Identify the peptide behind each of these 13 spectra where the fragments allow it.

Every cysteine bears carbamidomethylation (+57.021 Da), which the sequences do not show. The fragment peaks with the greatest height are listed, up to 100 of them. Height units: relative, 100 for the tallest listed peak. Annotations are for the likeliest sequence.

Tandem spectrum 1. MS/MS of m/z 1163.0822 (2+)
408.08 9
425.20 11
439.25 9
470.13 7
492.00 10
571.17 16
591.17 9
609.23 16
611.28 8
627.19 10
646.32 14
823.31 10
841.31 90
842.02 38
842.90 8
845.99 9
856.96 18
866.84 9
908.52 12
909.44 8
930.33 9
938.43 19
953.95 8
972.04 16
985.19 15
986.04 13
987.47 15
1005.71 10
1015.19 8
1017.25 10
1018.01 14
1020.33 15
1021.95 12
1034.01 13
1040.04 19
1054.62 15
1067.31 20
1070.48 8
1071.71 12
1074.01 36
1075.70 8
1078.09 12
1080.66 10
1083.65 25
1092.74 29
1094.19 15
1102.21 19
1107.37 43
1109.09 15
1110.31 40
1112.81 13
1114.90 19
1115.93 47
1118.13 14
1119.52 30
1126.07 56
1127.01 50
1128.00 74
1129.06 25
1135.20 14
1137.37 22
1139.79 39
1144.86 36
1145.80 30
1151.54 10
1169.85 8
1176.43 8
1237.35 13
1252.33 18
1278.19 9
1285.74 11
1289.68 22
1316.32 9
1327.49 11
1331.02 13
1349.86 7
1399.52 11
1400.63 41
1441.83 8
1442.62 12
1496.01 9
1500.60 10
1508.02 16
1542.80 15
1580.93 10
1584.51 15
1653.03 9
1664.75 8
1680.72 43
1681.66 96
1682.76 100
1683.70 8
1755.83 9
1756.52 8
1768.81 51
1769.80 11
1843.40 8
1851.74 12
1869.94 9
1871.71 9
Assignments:
- 439.25: b5-H2O
- 571.17: y5
- 627.19: b7-H2O
- 841.31: y16^2+
- 908.52: b10-H2O
- 1128.00: y22^2+
- 1151.54: b12
- 1399.52: y13
- 1680.72: y16
- 1851.74: b19
Shortlist:
- ASQAVTSPPSPQTSTEANPEVVK	favoured, 75%
Observed mass: 2324.150 Da

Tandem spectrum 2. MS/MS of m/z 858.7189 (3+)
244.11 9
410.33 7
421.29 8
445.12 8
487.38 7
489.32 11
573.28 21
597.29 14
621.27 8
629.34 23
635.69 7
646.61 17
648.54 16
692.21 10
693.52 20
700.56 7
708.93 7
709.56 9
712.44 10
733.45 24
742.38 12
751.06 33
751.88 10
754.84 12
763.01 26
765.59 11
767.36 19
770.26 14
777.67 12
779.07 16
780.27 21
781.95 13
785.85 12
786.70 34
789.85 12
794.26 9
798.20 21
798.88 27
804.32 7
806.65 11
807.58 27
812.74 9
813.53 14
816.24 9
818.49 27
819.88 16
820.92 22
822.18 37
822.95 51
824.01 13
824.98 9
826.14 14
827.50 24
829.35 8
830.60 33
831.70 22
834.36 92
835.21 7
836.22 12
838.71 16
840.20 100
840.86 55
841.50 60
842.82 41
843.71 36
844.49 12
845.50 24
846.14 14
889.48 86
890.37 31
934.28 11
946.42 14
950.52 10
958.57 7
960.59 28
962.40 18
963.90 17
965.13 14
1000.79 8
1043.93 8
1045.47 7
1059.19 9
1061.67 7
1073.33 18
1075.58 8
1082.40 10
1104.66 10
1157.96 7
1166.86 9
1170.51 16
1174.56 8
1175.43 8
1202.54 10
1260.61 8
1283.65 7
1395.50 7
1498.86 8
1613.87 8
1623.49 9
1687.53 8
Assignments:
- 445.12: y8^2+
- 629.34: b6-H2O
- 635.69: b12^2+
- 693.52: y6
- 709.56: y13^2+
- 751.06: b14^2+
- 807.58: b15^2+
- 834.36: b16-H2O^2+ or b16-NH3^2+
- 842.82: b16^2+
- 889.48: y8
- 890.37: y8 M+1
- 960.59: y9
- 963.90: y18^2+
- 1073.33: y10
- 1170.51: b22^2+
- 1174.56: y11
- 1613.87: b15
Shortlist:
- STEEEAEGVSHNETIAPVNNACSK at M+1	probable, 90%
Modifications: only the fixed ones
Observed mass: 2573.135 Da (M+1 peak)
Stretches of unproven order: S1-A6, E7-H11, P17-V18, N19-C22, S23-K24

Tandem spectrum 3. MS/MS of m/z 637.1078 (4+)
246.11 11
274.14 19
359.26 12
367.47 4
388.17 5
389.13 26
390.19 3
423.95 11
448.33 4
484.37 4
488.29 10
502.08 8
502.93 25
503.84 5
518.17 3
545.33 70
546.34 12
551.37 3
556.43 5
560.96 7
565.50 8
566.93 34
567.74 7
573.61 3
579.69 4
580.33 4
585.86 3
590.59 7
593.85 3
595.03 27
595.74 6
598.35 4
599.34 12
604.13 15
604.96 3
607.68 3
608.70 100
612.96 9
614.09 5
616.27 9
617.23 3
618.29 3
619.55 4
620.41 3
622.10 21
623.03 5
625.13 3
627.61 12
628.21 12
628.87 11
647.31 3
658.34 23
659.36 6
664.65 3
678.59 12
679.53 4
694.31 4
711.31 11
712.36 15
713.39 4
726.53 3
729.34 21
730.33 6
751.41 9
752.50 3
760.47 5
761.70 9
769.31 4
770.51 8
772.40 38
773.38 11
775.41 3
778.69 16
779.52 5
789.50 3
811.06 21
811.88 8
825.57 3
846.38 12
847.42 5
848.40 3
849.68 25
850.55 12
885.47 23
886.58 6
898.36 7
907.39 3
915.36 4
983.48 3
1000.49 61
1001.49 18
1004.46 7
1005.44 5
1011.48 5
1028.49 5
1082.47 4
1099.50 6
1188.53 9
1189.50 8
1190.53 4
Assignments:
- 423.95: b9^2+
- 502.93: y8^2+
- 518.17: y4
- 565.50: b12^2+
- 566.93: y15^3+
- 595.03: y10^2+
- 612.96: b13-H2O^2+
- 622.10: b13^2+
- 647.31: y5
- 678.59: b14^2+
- 751.41: y13^2+
- 760.47: y6
- 761.70: b16-H2O^2+
- 770.51: b16^2+
- 775.41: b8
- 778.69: y22^3+
- 811.06: y23^3+
- 846.38: b9
- 847.42: b9 M+1
- 849.68: y15^2+
- 885.47: y16^2+
- 907.39: y7
- 1004.46: y8
- 1005.44: y8 M+1
- 1188.53: y10
Shortlist:
- IPGTGLVHAPVSLLPSPFLESHFK at M+2	secure, 99%
Modifications: none
Observed mass: 2544.402 Da (M+2 peak)
Stretches of unproven order: G3-H8, P10-V11, P15-S16, S21-K24

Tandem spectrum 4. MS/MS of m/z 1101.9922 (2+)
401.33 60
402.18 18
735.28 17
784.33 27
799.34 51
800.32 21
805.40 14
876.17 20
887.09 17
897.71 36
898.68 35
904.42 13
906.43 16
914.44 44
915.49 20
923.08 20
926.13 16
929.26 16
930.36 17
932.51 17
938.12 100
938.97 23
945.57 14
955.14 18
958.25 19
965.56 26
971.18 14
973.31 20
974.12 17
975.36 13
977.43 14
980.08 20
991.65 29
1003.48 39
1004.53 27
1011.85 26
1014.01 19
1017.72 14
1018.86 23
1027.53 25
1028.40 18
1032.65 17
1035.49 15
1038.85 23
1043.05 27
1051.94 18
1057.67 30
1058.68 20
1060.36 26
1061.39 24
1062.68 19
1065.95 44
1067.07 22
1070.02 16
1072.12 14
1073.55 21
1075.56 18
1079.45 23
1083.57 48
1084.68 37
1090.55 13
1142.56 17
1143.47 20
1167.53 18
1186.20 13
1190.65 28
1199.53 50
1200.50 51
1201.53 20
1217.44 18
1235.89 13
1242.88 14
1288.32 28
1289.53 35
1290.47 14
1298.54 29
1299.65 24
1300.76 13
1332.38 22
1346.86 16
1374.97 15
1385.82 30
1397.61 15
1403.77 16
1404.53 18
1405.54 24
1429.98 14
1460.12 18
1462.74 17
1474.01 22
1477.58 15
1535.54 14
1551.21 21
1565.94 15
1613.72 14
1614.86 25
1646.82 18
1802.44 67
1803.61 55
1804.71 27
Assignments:
- 401.33: y3
- 402.18: y3 M+1
- 799.34: y7
- 800.32: y7 M+1
- 876.17: a7
- 904.42: b7
- 914.44: y8
- 915.49: y8 M+1
- 1003.48: b8
- 1004.53: b8 M+1
- 1027.53: y9
- 1028.40: y9 M+1
- 1060.36: b9
- 1142.56: y10
- 1199.53: y11
- 1288.32: b11
- 1298.54: y12
- 1299.65: y12 M+1
Shortlist:
- GMMEEYYVGDIDPSTIPER at M+1	probable, 85%
Modifications: none
Observed mass: 2201.970 Da (M+1 peak)
Stretches of unproven order: G1-Y7, P13-I16, P17-R19

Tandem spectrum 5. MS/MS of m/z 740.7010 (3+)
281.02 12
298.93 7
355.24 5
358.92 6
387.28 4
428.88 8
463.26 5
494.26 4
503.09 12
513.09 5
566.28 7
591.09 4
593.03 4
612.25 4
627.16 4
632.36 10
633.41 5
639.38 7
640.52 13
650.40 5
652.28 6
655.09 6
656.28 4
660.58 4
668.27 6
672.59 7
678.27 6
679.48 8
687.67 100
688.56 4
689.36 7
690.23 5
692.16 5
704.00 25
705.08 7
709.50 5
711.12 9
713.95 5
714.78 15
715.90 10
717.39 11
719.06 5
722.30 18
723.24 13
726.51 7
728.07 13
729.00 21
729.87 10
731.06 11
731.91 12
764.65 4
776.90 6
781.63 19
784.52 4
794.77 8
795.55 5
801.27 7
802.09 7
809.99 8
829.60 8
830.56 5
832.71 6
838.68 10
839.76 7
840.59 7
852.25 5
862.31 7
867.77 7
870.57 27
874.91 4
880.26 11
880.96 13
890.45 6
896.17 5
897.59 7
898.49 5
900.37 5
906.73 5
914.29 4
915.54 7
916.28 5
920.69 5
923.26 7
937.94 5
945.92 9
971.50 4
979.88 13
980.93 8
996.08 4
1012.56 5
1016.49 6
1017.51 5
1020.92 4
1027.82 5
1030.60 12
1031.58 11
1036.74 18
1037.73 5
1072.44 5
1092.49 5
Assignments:
- 632.36: y6
- 633.41: y6 M+1
- 729.00: b16-H2O^2+
- 945.92: y19^2+
- 979.88: b21^2+
- 1072.44: b12
Shortlist:
- AVASISAGNDDAIGTMIADAIDK at M+1	uncertain, 60%
Observed mass: 2219.081 Da (M+1 peak)

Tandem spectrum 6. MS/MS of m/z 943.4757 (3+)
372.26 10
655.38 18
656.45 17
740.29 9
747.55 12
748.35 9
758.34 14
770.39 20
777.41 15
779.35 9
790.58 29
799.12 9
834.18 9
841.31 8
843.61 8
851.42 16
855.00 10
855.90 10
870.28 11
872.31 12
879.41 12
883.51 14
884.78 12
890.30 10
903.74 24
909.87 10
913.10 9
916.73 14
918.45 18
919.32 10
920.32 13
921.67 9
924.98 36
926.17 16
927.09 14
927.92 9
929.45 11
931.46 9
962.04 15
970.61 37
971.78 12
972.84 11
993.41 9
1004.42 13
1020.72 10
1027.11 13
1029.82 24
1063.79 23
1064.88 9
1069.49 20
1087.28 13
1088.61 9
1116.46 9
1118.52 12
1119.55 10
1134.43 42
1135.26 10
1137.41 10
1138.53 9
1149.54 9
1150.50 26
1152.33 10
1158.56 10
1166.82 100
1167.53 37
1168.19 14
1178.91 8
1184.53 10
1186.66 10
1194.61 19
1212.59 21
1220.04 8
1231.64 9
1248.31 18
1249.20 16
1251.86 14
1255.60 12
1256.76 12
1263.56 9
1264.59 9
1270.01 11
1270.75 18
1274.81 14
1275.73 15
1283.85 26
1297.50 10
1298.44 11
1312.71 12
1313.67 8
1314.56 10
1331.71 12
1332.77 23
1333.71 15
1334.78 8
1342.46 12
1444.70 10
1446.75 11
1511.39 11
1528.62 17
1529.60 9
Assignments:
- 655.38: y6
- 758.34: b14^2+
- 770.39: y7
- 777.41: b7
- 883.51: y8
- 962.04: y18^2+
- 1029.82: b19^2+
- 1069.49: y9
- 1087.28: b20^2+
- 1166.82: y22^2+
- 1212.59: b11-NH3
- 1248.31: y23^2+
- 1255.60: y11
- 1256.76: y11 M+1
- 1283.85: y24^2+
- 1312.71: y12 or b12-H2O
- 1444.70: b13
Shortlist:
- CTAYPAIKPQVTNAGGEWLDPNPISK at M+1	secure, 99%
Modifications: only the fixed ones
Observed mass: 2827.405 Da (M+1 peak)
Stretches of unproven order: C1-T2, P5-I7, P9-N13, G16-E17, P21-K26

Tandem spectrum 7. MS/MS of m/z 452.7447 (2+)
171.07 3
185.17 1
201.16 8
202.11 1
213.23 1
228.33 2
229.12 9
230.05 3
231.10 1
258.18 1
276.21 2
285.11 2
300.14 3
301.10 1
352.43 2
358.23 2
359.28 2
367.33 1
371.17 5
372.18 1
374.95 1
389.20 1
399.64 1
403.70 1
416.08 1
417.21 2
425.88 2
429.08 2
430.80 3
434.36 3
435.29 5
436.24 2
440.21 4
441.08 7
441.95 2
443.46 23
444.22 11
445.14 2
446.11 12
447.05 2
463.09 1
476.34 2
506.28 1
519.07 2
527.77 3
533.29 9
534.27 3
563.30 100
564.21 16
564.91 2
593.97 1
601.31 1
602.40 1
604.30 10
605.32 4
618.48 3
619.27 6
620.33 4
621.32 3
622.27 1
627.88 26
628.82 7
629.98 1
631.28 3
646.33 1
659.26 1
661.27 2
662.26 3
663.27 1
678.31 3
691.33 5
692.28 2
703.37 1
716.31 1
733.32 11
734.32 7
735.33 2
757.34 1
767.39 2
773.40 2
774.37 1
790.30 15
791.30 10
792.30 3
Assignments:
- 171.07: b2
- 276.21: y2
- 300.14: b3
- 443.46: parent-H2O^2+
- 476.34: y4
- 533.29: y5
- 534.27: y5 M+1
- 604.30: y6
- 605.32: y6 M+1
- 733.32: y7
- 734.32: y7 M+1
- 790.30: y8
- 791.30: y8 M+1
Shortlist:
- IGEAGSIEK at M+1	secure, 99%
Modifications: none
Observed mass: 903.475 Da (M+1 peak)
Stretches of unproven order: S6-I7, E8-K9

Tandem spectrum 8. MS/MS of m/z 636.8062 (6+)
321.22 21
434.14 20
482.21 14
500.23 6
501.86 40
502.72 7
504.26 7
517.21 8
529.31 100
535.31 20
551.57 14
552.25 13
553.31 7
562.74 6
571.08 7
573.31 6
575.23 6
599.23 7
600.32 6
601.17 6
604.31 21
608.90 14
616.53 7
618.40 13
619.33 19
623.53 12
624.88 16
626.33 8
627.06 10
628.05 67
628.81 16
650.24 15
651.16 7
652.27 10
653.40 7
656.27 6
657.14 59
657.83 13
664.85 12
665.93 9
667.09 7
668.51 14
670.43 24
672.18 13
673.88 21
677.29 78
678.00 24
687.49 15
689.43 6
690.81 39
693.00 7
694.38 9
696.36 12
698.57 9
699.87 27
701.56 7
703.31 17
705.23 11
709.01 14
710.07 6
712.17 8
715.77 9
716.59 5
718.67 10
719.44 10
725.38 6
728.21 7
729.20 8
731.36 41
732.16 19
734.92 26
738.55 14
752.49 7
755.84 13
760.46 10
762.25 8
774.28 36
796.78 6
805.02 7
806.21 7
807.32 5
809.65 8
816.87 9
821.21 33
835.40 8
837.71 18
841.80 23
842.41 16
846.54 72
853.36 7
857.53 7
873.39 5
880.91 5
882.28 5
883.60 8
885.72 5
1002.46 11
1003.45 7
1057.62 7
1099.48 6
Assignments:
- 501.86: y10^2+
- 551.57: b10^2+
- 618.40: b6
- 731.36: b7
- 760.46: y15^2+
- 774.28: y8
- 1002.46: y10
- 1003.45: y10 M+1
- 1099.48: y11
Shortlist:
- TDNSSIIRTLPSQYCCARGLDPHAPMPTGEPGTGR at M+3	favoured, 75%
Observed mass: 3814.794 Da (M+3 peak)

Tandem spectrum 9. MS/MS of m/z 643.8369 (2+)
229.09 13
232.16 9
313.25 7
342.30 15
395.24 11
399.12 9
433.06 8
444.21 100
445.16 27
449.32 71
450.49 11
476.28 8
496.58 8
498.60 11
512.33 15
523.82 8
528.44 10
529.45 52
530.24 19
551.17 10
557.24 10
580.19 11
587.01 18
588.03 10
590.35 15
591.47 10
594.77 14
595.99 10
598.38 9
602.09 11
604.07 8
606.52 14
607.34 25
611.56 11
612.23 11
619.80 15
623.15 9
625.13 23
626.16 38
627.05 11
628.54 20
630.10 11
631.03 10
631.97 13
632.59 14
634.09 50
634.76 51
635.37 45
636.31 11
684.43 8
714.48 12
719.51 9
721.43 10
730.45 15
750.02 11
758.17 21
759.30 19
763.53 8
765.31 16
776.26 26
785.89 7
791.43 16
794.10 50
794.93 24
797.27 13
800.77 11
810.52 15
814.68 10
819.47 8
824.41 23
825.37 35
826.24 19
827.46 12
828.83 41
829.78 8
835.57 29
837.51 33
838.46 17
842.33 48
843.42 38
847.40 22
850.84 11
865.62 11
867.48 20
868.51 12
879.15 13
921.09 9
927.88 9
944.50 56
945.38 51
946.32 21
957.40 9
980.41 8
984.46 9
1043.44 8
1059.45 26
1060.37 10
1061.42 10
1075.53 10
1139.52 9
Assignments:
- 229.09: b2
- 342.30: b3
- 399.12: b4
- 444.21: y4
- 445.16: y4 M+1
- 528.44: b5
- 529.45: y10^2+
- 557.24: y5
- 634.09: parent-H2O^2+
- 824.41: b8-H2O
- 842.33: b8
- 944.50: y9
- 1139.52: b11
Shortlist:
- DLIGENSLPEAK at M+1	secure, 99%
Modifications: none
Observed mass: 1285.659 Da (M+1 peak)
Stretches of unproven order: D1-L2, N6-S7, P9-A11

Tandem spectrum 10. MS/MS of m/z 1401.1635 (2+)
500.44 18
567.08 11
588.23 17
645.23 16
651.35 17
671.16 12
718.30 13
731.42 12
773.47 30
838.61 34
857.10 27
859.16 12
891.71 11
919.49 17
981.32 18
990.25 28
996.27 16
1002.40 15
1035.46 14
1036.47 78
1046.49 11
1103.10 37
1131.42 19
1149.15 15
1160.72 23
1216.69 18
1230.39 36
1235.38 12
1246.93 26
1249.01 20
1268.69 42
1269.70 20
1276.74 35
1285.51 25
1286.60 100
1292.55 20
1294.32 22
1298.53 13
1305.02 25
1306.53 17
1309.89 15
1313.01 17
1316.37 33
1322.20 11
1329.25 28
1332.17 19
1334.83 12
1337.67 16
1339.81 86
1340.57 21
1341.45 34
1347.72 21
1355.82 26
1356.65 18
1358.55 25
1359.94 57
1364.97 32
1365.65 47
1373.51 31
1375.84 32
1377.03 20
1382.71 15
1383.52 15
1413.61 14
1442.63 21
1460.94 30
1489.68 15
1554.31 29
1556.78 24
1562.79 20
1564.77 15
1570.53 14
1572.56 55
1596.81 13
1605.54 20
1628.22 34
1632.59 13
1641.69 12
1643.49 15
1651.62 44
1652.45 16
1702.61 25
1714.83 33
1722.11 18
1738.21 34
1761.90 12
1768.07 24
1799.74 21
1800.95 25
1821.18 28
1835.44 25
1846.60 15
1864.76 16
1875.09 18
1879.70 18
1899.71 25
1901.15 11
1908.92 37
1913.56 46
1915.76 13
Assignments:
- 588.23: y5
- 773.47: y7
- 1036.47: y18^2+
- 1131.42: b10-H2O
- 1230.39: y12
- 1359.94: y13
- 1570.53: b13
- 1641.69: b14
- 1651.62: y15
- 1652.45: y15 M+1
- 1761.90: y16-H2O
- 1799.74: b16
Shortlist:
- ETPTEATYQQYEEAGTDLGQLLSQK at M+1	uncertain, 55%
Observed mass: 2800.312 Da (M+1 peak)

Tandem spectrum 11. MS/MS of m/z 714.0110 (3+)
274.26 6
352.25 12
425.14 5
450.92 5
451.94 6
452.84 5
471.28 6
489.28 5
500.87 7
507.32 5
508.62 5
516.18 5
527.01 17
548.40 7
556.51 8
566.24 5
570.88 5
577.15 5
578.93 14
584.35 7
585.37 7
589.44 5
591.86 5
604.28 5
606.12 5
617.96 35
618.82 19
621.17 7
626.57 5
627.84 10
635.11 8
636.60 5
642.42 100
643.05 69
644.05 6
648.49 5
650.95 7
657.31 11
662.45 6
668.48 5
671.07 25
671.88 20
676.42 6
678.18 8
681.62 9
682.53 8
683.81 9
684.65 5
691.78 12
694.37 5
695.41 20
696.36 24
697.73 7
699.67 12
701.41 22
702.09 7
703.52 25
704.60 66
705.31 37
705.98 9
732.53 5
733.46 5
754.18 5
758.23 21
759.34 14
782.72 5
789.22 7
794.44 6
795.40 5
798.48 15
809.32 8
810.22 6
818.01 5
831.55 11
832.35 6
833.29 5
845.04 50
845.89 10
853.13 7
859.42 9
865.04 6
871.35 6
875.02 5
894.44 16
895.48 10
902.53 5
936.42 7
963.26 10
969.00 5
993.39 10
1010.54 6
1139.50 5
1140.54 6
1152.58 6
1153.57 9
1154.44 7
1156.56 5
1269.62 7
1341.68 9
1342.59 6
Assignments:
- 352.25: b3
- 489.28: y5-H2O
- 500.87: y10^2+
- 507.32: y5
- 642.42: y18^3+
- 691.78: b12^2+
- 699.67: b6
- 701.41: y7
- 758.23: y8
- 794.44: y15^2+
- 798.48: b7
- 845.04: y16^2+
- 871.35: y9
- 963.26: y18^2+
- 1010.54: b9
- 1139.50: b10
- 1341.68: y13
- 1342.59: y13 M+1
Shortlist:
- TLHVTFVPDEEIGGHDGMGK at M+1	secure, 99%
Modifications: none
Observed mass: 2139.011 Da (M+1 peak)
Stretches of unproven order: T1-L2, P8-D9, G14-H15, D16-K20

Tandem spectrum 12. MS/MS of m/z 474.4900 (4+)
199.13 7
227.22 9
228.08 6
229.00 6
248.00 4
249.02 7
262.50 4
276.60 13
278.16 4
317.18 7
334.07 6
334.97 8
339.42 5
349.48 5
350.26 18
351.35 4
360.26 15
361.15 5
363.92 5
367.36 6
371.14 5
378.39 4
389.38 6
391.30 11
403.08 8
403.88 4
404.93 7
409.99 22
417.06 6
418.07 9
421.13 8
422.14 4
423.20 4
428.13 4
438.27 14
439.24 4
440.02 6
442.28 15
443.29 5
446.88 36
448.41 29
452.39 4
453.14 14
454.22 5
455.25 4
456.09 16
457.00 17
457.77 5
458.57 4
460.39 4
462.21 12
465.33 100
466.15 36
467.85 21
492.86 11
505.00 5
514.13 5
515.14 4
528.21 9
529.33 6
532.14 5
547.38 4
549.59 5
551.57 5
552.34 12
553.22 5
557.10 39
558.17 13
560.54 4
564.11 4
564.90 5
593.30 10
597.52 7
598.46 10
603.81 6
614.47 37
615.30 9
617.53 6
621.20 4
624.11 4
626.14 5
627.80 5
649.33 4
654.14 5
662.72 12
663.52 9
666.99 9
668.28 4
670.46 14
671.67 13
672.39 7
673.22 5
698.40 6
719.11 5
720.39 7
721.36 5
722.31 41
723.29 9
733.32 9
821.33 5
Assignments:
- 227.22: b4^2+
- 276.60: b5^2+
- 409.99: y11^3+
- 446.88: y8^2+
- 448.41: y12^3+
- 453.14: b4
- 454.22: b4 M+1
- 492.86: b9-H2O^2+
- 528.21: y9^2+
- 552.34: b5
- 553.22: b5 M+1
- 557.10: y10^2+
- 614.47: y11^2+
Shortlist:
- HLSDVDDGYSPTLPHLK at M+1	secure, 99%
Modifications: none
Observed mass: 1893.931 Da (M+1 peak)
Stretches of unproven order: H1-D4, S10-K17

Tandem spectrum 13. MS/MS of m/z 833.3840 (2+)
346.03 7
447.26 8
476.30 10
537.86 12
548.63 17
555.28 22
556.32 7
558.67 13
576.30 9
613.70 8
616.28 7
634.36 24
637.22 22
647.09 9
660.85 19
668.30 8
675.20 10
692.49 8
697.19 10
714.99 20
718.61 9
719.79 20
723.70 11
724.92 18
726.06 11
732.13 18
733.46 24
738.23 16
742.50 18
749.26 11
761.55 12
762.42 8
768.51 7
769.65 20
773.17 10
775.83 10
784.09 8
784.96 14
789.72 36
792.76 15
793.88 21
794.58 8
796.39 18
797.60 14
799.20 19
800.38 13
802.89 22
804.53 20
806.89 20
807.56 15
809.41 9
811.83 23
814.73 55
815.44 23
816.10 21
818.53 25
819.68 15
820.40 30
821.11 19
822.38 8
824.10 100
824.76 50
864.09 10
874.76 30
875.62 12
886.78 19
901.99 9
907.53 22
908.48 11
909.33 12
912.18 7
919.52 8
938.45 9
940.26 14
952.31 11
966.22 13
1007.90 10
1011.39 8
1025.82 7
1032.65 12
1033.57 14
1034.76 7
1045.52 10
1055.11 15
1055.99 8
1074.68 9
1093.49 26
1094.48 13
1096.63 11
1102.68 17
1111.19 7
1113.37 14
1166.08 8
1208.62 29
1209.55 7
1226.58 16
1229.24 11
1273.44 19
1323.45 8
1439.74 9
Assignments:
- 476.30: y4
- 555.28: b5-H2O
- 616.28: y6-H2O
- 634.36: y6
- 733.46: y7
- 820.40: y8
- 824.10: parent-H2O^2+
- 907.53: y9
- 908.48: y9 M+1
- 1093.49: y10
- 1094.48: y10 M+1
- 1208.62: y11
- 1209.55: y11 M+1
Shortlist:
- QVDN(+0.98)DWSSVSASLEK	probable, 90%
Modifications: deamidation on N4
Observed mass: 1664.753 Da
Stretches of unproven order: Q1-N4, S10-A11, S12-K15

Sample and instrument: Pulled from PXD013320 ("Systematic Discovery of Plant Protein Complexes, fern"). The biological source of the sample is Ceratopteris richardii. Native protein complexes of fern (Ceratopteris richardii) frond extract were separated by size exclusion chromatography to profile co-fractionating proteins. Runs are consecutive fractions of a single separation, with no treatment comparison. The digest was prepared with trypsin. Acquisition instrument: Orbitrap Fusion. Low-resolution MS/MS; allow 0.5 m/z on fragment masses.